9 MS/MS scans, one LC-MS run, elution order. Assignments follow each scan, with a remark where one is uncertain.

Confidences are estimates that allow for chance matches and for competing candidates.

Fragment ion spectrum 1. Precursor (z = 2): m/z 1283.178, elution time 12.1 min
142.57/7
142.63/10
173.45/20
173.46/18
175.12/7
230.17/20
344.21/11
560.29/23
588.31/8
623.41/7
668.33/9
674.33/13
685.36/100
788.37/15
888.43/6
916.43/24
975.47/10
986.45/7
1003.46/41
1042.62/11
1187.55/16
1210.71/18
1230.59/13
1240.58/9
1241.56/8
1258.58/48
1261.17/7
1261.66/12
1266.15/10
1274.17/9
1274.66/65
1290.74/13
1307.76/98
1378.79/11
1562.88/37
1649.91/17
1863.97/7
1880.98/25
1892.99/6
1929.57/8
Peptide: (tmt)-NTN(deam)NNQSPSAPPAK(tmt)PPSTQR, 0.90
Mods: a TMT 6/10/11-plex tag on the N-terminus, deamidation on N3 and a TMT 6/10/11-plex tag on K14
Calculated mass: 2564.3349 Da
Intensity explained: 88%
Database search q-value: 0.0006
Neutral mass: 2564.341 Da
Assigned peaks: y6 685.36, y10 1307.76, parent-NH3²⁺ 1274.66, b10 1258.58, b7 1003.46, y13 1562.88, b14 1880.98, b6 916.43, b3 560.29, tag ion 230.17, y9 1210.71, y14 1649.91, b9 1187.55, b5 788.37, a10 1230.59, y10-NH3 1290.74, b4 674.33, y7 1042.62, y11 1378.79, b1 344.21, a7 975.47, parent-H2O²⁺ 1274.17, y6-NH3 668.33, b10-H2O 1240.58, b10-NH3 1241.56, y5 588.31, PPAK(tmt) internal 623.41, b14-NH3 1863.97, y1 175.12, b7-NH3 986.45, a6 888.43

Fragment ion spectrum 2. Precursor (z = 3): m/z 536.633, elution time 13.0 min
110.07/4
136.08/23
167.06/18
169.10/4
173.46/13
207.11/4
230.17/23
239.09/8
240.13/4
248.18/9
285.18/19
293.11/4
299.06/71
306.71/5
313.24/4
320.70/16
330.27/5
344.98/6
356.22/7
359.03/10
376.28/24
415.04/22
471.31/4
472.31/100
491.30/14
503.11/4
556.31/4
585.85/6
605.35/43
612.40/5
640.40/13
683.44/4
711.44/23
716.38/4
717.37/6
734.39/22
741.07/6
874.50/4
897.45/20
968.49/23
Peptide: K(tmt)NPAAYENDK(tmt), 0.95
Mods: a TMT 6/10/11-plex tag on K1 and a TMT 6/10/11-plex tag on K10
Calculated mass: 1606.8721 Da
Intensity explained: 66%
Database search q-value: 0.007
Neutral mass: 1606.877 Da
Assigned peaks: b2 472.31, y3 605.35, y1 376.28, tag ion 230.17, b5 711.44, Imm-Y 136.08, y6 968.49, y4 734.39, y5 897.45, b3²⁺ 285.18, b4²⁺ 320.70, y2 491.30, b4 640.40, b5²⁺ 356.22, a1 330.27, a4 612.40, PAA internal 240.13, YE internal 293.11, y4-H2O 716.38, a5 683.44, b6 874.50, PA internal 169.10

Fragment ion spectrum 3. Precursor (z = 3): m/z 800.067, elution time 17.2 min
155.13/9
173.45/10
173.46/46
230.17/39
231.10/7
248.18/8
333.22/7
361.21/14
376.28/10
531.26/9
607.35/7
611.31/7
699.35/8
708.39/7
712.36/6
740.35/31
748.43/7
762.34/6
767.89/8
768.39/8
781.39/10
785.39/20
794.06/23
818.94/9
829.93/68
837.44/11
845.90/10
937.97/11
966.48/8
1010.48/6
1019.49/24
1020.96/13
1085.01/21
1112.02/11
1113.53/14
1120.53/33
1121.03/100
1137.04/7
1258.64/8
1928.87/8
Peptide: (tmt)-MYSEPK(tmt)SEEETC(cam)AK(tmt) with a sodium ion in place of a proton (+21.982 Da) (unlocalised), 0.90
Neutral mass: 2397.179 Da
Assigned peaks: y10²⁺ 829.93, tag ion 230.17, b4 740.35, y13²⁺ 1019.49, parent-H2O³⁺ 794.06, b1 361.21, y5 837.44, y12²⁺ 937.97, b10²⁺ 845.90, y1 376.28, b9²⁺ 781.39, y6 966.48, a1 333.22, y4 708.39, y3 607.35, b3 611.31, a4 712.36

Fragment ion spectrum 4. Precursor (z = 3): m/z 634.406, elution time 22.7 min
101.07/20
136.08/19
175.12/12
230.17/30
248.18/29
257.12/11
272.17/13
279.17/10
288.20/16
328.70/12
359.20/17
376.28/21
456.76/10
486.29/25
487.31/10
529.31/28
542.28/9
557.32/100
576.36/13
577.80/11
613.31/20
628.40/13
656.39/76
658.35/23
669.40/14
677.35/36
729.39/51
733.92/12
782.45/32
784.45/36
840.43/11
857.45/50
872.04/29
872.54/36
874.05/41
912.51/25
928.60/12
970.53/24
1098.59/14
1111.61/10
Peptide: (tmt)-SLGEK(tmt)PQILTK(tmt), 0.40
Neutral mass: 1900.196 Da
Assigned peaks: b8²⁺ 656.39, tag ion 230.17, y1 376.28, Imm-Q 101.07, parent-H2O³⁺ 628.40, y6 928.60, b3 487.31

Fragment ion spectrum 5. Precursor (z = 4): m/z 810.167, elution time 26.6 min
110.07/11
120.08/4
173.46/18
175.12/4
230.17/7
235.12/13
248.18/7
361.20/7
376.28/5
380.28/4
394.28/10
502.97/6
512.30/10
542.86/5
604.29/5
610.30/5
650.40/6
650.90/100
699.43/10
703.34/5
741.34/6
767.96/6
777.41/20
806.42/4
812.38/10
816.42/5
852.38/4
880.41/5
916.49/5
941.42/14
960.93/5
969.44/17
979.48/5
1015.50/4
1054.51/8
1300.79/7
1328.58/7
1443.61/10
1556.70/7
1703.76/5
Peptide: (tmt)-SK(tmt)IPSITDPHFIDNC(cam)IEAHNEWR, 0.99
Mods: a TMT 6/10/11-plex tag on the N-terminus, a TMT 6/10/11-plex tag on K2 and carbamidomethylation on C15
Calculated mass: 3236.6443 Da
Intensity explained: 75%
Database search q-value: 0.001
Neutral mass: 3236.639 Da
Peptide ends: one end was not made by the enzyme
Assigned peaks: b8²⁺ 650.90, y15²⁺ 969.44, y7 941.42, PH internal 235.12, Imm-H 110.07, b3²⁺ 394.28, y6 812.38, y11 1443.61, b10³⁺ 512.30, b9²⁺ 699.43, y8 1054.51, tag ion 230.17, y12 1556.70, b8 1300.79, y10 1328.58, y2 361.20, y5 741.34, b10²⁺ 767.96, y13 1703.76, b6²⁺ 542.86, y15-NH3²⁺ 960.93, PHFID internal 610.30, y4 604.29, Imm-F 120.08, y13²⁺ 852.38, y1 175.12

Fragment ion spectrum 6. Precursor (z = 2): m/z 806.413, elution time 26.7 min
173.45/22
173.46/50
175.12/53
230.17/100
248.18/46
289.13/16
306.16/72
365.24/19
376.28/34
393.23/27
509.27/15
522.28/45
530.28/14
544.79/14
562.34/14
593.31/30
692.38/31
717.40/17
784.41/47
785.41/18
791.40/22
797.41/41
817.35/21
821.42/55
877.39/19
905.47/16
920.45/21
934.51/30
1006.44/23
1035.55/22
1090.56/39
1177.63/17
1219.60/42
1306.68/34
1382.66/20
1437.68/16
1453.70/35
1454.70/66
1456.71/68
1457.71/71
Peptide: (tmt)-YEAVELTAAEMR, 0.99
Mods: a TMT 6/10/11-plex tag on the N-terminus
Calculated mass: 1610.8177 Da
Intensity explained: 53%
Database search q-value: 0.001
Neutral mass: 1610.811 Da
Peptide ends: one end was not made by the enzyme
Assigned peaks: tag ion 230.17, y2 306.16, b5 821.42, y1 175.12, b2 522.28, y11 1219.60, parent-H2O²⁺ 797.41, y10 1090.56, b10 1306.68, b4 692.38, b6 934.51, b3 593.31, b1 393.23, y7 791.40, b7 1035.55, y8 920.45, a1 365.24, b9 1177.63, y2-NH3 289.13

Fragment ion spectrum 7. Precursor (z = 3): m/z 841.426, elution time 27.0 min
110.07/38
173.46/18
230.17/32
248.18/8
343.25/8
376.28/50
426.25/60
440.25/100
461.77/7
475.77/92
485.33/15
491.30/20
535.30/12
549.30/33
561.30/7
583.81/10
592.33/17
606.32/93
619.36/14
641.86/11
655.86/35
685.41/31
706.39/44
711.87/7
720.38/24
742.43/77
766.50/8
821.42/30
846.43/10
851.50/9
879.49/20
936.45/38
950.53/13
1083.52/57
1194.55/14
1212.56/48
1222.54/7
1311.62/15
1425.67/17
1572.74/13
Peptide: (tmt)-ILNN(deam)GHAFNVEFDDSQDK(tmt), 0.85; (tmt)-ILN(deam)NGHAFNVEFDDSQDK(tmt), 0.10
Mods: a TMT 6/10/11-plex tag on the N-terminus, deamidation on N4 and a TMT 6/10/11-plex tag on K18
Calculated mass: 2521.2491 Da
Intensity explained: 83%
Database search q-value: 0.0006
Neutral mass: 2521.256 Da
Assigned peaks, assuming the first: b6²⁺ 440.25, b9²⁺ 606.32, b7²⁺ 475.77, b5 742.43, y7 1083.52, y1 376.28, y8 1212.56, y4 706.39, y6 936.45, Imm-H 110.07, b10²⁺ 655.86, b8²⁺ 549.30, tag ion 230.17, b4 685.41, y5 821.42, b11²⁺ 720.38, y2 491.30, b6 879.49, y10 1425.67, y9 1311.62, y8-H2O 1194.55, y3 619.36, b7 950.53, y11 1572.74, b1 343.25, b11-NH3²⁺ 711.87

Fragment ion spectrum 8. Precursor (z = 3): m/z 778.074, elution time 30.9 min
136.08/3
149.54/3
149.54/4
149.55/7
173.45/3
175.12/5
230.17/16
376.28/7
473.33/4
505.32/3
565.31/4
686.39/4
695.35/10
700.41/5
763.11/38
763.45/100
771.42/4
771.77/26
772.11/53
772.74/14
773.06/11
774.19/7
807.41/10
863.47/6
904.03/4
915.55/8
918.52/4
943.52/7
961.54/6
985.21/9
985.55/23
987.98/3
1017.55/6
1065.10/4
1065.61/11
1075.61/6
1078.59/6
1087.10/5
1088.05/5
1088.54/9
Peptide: no confident match
Neutral mass: 2331.200 Da

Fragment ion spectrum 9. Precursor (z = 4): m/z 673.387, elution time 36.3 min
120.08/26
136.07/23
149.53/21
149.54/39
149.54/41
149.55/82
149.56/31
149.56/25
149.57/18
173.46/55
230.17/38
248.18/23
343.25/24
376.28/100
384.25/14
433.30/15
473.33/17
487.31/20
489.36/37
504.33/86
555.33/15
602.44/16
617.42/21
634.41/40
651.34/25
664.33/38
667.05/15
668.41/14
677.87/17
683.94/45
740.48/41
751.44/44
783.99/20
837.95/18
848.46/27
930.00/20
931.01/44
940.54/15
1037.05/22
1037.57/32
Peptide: (tmt)-LPDLIK(tmt)EVLSM(ox)DDEIQK(tmt) via the M+1 peak, 0.99
Mods: a TMT 6/10/11-plex tag on the N-terminus, a TMT 6/10/11-plex tag on K6, oxidation on M11 and a TMT 6/10/11-plex tag on K17
Calculated mass: 2688.5228 Da
Intensity explained: 38%
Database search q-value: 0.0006
Neutral mass: 2689.519 Da (M+1 peak)
Assigned peaks: y1 376.28, y2 504.33, b8²⁺ 683.94, b9²⁺ 740.48, b7²⁺ 634.41, tag ion 230.17, b1 343.25, b14²⁺ 1037.05, y3 617.42, b10²⁺ 783.99, y2-NH3 487.31, b3 555.33, b4 668.41

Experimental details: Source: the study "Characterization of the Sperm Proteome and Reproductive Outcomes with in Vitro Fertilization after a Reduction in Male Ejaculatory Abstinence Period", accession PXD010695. Organism of origin: Homo sapiens. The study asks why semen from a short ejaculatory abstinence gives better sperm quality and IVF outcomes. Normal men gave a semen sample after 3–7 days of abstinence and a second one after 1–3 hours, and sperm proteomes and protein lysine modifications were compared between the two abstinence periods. Sample details: material: sperm from semen; clinical group: normal. Protein cleavage by trypsin. Fragmentation by HCD; spectra measured on Orbitrap Fusion.